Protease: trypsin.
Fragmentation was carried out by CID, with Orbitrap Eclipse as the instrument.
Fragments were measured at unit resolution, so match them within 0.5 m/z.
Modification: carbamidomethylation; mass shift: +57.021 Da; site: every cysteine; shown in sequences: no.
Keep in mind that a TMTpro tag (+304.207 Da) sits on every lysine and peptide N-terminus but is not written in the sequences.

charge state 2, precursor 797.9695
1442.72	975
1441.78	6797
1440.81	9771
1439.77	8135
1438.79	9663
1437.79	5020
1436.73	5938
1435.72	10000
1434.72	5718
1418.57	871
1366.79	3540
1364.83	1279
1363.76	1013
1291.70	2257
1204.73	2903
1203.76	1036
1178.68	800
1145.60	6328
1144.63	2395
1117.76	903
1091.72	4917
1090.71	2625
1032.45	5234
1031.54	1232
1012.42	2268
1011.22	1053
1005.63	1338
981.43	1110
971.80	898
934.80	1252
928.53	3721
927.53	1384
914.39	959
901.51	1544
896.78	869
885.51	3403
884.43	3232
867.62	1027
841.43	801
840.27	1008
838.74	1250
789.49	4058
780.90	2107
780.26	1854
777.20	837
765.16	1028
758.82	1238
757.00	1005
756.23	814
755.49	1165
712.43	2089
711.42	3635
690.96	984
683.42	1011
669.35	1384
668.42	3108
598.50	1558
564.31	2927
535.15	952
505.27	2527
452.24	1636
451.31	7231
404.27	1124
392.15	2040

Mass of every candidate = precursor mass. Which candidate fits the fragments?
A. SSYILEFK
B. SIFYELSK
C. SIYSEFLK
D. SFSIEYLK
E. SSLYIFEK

Best fit: C
b and y ions matched: 7 for A, 7 for B, 14 for C, 6 for D and 6 for E.

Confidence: 0.99
Peak assignments: y1 (451.31), y2 (564.31), y3 (711.42), y5 (927.53), y6 (1090.71), y7 (1203.76), b1 (392.15), b2 (505.27), b3 (668.42), b4 (755.49), b5 (884.43), b6 (1031.54), b7 (1144.63), y1 M+1 (452.24), b3 M+1 (669.35), y3 M+1 (712.43)